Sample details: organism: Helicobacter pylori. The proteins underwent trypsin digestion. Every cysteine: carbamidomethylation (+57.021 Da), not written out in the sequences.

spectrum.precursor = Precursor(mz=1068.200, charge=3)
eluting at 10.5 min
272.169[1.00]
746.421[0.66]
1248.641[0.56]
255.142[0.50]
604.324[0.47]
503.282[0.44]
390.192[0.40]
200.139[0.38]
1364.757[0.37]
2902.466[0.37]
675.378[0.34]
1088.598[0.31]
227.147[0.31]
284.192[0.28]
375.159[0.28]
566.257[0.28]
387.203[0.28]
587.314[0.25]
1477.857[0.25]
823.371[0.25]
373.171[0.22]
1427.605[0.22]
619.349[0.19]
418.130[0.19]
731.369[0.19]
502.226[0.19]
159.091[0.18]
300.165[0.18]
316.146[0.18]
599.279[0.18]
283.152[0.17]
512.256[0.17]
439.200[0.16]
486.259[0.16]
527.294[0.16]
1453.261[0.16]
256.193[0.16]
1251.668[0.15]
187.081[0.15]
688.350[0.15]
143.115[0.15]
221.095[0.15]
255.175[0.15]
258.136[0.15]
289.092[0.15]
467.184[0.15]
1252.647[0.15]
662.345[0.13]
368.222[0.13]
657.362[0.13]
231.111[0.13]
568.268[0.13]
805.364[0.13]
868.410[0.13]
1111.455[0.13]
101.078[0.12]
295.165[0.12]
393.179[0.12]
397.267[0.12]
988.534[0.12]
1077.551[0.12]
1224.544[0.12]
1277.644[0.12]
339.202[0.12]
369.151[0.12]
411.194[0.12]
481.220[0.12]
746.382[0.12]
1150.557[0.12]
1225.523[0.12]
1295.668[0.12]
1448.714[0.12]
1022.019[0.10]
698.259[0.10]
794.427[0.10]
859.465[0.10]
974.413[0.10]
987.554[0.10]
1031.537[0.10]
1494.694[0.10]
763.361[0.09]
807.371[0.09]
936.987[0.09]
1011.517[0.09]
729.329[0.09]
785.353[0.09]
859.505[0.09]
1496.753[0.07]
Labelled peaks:
| m/z | ion |
|---|---|
| 390.192 | y3 |
| 503.282 | y4 |
| 604.324 | y5 |
| 675.378 | y6 |
| 746.421 | y7 |
| 859.505 | y8 |
| 987.554 | y9 |
| 1088.598 | y10 |
| 1251.668 | y11 |
| 1364.757 | y12 |
| 1477.857 | y13 |
| 936.987 | y16++ |
| 1022.019 | y18++ |
| 1150.557 | y20++ |
| 300.165 | b2 |
| 387.203 | b3 |
| 502.226 | b4 |
| 258.136 | y2-H2O |
| 373.171 | y3-NH3 |
| 486.259 | y4-NH3 |
| 587.314 | y5-NH3 |
| 657.362 | y6-H2O |
| 1077.551 | y19-NH3++ |
| 272.169 | a2 |
| 316.146 | int(LSD) |
| 393.179 | int(YTQ) |
| 159.091 | imm W |
Call: WLSDLCQEQGIEHEIIYTQIAATINEK - tentative; else WLSDLCKEQGIEHEIIYTQIAATINEK - speculative; else WLSDLCQEQGIEHEIIYTKIAATINEK - speculative